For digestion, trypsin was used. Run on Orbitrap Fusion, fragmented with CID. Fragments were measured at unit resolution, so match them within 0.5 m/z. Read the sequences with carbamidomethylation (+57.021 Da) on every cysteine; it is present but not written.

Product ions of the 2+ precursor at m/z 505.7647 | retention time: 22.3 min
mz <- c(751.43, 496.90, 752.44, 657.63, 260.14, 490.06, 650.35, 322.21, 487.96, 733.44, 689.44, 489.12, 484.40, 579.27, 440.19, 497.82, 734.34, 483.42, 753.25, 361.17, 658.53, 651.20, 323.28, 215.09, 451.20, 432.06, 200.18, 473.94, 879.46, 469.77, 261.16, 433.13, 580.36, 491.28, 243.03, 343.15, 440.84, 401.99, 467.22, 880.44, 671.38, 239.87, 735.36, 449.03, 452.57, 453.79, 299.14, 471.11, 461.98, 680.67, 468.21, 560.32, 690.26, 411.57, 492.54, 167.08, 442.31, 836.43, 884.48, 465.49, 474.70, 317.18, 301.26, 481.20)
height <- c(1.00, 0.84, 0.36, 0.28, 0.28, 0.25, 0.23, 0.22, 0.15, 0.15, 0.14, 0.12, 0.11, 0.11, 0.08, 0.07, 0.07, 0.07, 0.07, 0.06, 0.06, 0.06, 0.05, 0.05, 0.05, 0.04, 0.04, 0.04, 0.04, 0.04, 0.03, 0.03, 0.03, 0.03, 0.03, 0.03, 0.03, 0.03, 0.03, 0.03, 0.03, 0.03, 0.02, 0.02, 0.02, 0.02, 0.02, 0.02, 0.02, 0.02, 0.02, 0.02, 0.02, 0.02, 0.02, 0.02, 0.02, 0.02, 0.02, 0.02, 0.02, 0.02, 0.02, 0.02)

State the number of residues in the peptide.
Length: 8 residues.

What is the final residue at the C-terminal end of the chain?
Arginine [R].

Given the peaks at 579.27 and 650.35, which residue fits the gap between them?
The match is alanine (A): gap 71.08, residue mass 71.04.

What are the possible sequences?
MKTAQEFR - almost certain

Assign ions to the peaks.
* 322.21 = y2
* 451.20 = y3
* 579.27 = y4
* 650.35 = y5
* 751.43 = y6
* 879.46 = y7
* 260.14 = b2
* 361.17 = b3
* 560.32 = b5
* 689.44 = b6
* 836.43 = b7
* 733.44 = y6-H2O
* 243.03 = b2-NH3
* 343.15 = b3-H2O
* 671.38 = b6-H2O
* 496.90 = precursor-H2O++
* 580.36 = y4 iso1
* 651.20 = y5 iso1
* 690.26 = b6 iso1
* 752.44 = y6 iso1
* 880.44 = y7 iso1

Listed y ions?
y2, y3, y4, y5, y6 and y7.

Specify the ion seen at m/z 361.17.
The m/z 361.17 peak is b3, meaning the first 3 residues (MKT), charge 1+.